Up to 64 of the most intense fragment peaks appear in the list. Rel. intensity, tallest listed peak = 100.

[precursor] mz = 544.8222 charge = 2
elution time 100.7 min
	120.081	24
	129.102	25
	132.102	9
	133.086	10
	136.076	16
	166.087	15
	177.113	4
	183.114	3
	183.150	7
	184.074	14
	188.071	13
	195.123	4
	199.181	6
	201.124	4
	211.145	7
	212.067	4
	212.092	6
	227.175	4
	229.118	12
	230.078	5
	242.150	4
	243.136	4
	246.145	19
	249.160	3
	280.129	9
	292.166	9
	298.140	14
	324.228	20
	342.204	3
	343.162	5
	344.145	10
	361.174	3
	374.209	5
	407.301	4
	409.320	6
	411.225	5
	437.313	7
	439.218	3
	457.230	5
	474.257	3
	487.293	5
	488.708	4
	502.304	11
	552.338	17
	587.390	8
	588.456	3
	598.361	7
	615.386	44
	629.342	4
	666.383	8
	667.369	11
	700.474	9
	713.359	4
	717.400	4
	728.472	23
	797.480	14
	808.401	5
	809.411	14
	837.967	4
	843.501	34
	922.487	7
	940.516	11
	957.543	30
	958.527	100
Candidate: KYPLLLDNI [0.99]
PTMs: none; Backbone bonds with an ion: 6 of 8; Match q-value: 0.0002; Protein match: Rho guanine nucleotide exchange factor 12 (ARHGEF12, Q9NZN5); Residues: 939-947; Precursor neutral mass: 1087.630 Da; Stretches of unproven order: K1-Y2, P3-L4
Assigned peaks: 132.10 y1, 246.15 y2, 361.17 y3, 474.26 y4, 797.48 y7, 292.17 b2, 502.30 b4, 615.39 b5, 728.47 b6, 843.50 b7, 957.54 b8, 229.12 y2-NH3, 343.16 y3-H2O, 344.15 y3-NH3, 457.23 y4-NH3, 598.36 b5-NH3, 940.52 b8-NH3, 587.39 a5, 700.47 a6, 324.23 internal PLL, 342.20 internal LLD, 374.21 internal YPL, 437.31 internal PLLL, 487.29 internal YPLL, 552.34 internal PLLLD, 666.38 internal PLLLDN, 136.08 immonium Y

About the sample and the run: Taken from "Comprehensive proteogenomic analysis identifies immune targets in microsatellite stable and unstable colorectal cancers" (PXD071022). In terms of species, the sample is from Homo sapiens. Sample details: material: primary tumor tissue (large intestine); clinical group: colorectal adenocarcinoma; extract: HLA class I peptides (W6/32 immunoprecipitation). Measurement was carried out with no protease digestion. These spectra were measured on Orbitrap Ascend.